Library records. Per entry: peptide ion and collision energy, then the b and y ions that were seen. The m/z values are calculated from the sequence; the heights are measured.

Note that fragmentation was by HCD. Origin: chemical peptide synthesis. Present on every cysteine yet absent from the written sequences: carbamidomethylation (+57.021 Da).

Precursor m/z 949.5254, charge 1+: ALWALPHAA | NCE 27
(298.151,6) (y3)
(371.208,8) (b3)
(395.204,100) (y4)
(442.245,25) (b4)
(652.382,8) (b6)
(789.441,9) (b7)
(860.478,13) (b8)

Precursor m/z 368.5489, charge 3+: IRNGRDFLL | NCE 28
(132.102,20) (y1)
(245.186,1) (y2)
(270.192,1) (b2)
(299.183,1) (b5++)
(356.696,100) (b6++)
(430.230,53) (b7++)
(486.772,25) (b8++)
(859.453,2) (b7)

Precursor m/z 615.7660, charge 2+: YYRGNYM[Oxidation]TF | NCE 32
(166.086,55) (y1)
(267.134,58) (y2)
(409.185,10) (b6++)
(414.169,3) (y3)
(482.703,4) (b7++)
(483.235,11) (b3)
(540.257,4) (b4)
(654.299,44) (b5)
(817.363,100) (b6)
(904.398,7) (y7)
(964.398,59) (b7)
(1065.446,10) (b8)
(1067.462,5) (y8)

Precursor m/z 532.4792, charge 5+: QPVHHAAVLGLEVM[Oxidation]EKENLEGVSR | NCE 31
(175.119,10) (y1)
(209.624,1) (y4++)
(226.119,1) (b2)
(262.151,20) (y2)
(300.156,5) (b5++)
(330.687,2) (y6++)
(335.675,1) (b6++)
(361.219,8) (y3)
(371.193,3) (b7++)
(418.241,100) (y4)
(420.727,6) (b8++)
(477.269,4) (b9++)
(500.266,1) (b14+++)
(505.780,14) (b10++)
(516.278,6) (y9++)
(547.283,41) (y5)
(562.322,5) (b11++)
(580.799,6) (y10++)
(599.305,2) (b5)
(626.844,6) (b12++)
(654.317,28) (y11++)
(660.367,5) (y6)
(670.342,3) (b6)
(703.851,11) (y12++)
(741.379,5) (b7)
(768.372,3) (y13++)
(774.410,5) (y7)
(903.453,6) (y8)

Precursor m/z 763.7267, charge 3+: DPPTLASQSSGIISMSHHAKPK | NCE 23
(213.087,16) (b2)
(244.166,4) (y2)
(310.140,5) (b3)
(524.271,5) (b5)
(595.309,10) (b6)
(653.358,4) (y12++)
(740.390,8) (y14++)
(804.420,5) (y15++)
(847.936,34) (y16++)
(883.454,57) (y17++)
(939.996,15) (y18++)
(990.520,24) (y19++)
(1023.507,11) (b20++)
(1039.047,100) (y20++)

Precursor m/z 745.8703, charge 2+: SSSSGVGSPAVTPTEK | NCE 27
(147.113,6) (y1)
(175.071,9) (b2)
(276.155,5) (y2)
(349.135,6) (b4)
(377.203,4) (y3)
(421.735,4) (y8++)
(474.256,100) (y4)
(505.225,4) (b6)
(571.806,5) (y12++)
(575.304,89) (y5)
(649.279,14) (b8)
(658.838,4) (y14++)
(674.372,15) (y6)
(702.354,4) (y15++)
(817.369,7) (b10)
(842.462,100) (y8)
(916.437,15) (b11)
(1017.485,13) (b12)
(1142.605,36) (y12)
(1229.637,13) (y13)
(1316.669,6) (y14)

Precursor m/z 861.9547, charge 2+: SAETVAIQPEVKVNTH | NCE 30
(156.077,24) (y1)
(159.076,16) (b2)
(257.124,9) (y2)
(288.119,21) (b3)
(389.167,29) (b4)
(462.251,6) (y8++)
(470.236,54) (y4)
(488.235,17) (b5)
(526.280,1) (y9++)
(559.272,33) (b6)
(598.331,23) (y5)
(618.341,3) (y11++)
(627.340,3) (b12++)
(667.875,2) (y12++)
(672.356,9) (b7)
(697.399,11) (y6)
(718.399,2) (y13++)
(800.415,2) (b8)
(826.442,3) (y7)
(897.468,3) (b9)
(923.495,100) (y8)
(1051.553,11) (y9)
(1164.637,26) (y10)
(1235.674,37) (y11)
(1334.743,7) (y12)
(1435.790,2) (y13)